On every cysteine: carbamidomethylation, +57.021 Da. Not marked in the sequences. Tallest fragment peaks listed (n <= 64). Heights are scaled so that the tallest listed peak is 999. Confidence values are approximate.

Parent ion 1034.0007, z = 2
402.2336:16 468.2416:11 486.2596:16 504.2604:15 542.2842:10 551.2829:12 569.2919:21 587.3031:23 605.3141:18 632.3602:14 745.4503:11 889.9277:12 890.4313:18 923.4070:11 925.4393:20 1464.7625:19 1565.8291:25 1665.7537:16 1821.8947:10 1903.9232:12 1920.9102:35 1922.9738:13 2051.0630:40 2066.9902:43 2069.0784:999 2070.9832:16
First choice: ALMHSLGLSAYSGETM(ox)LAAQ - fairly high, 85%; alternatively ALM(ox)HSLGLSAYSGETMLAAQ - very low, 5%
Localization is not certain.
Monoisotopic mass: 2065.9813 Da | Precursor mass error: +2.7 ppm | Explained intensity: 12% | Backbone bonds with an ion: 5 of 19
Assigned peaks under the best match:
402.2336  y(4)
889.9277  b(17)²⁺
890.4313  b(17)²⁺+i
923.4070  y(9)
925.4393  b(18)²⁺
1665.7537  b(16)
1920.9102  b(19)
2066.9902  prec

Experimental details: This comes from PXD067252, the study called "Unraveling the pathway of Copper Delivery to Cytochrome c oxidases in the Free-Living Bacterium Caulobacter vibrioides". Source organism: Caulobacter vibrioides NA1000. Sample conditions: strain: NA1000; material: whole cells. Cleaved with trypsin. What were the spectra measured on? timsTOF Pro.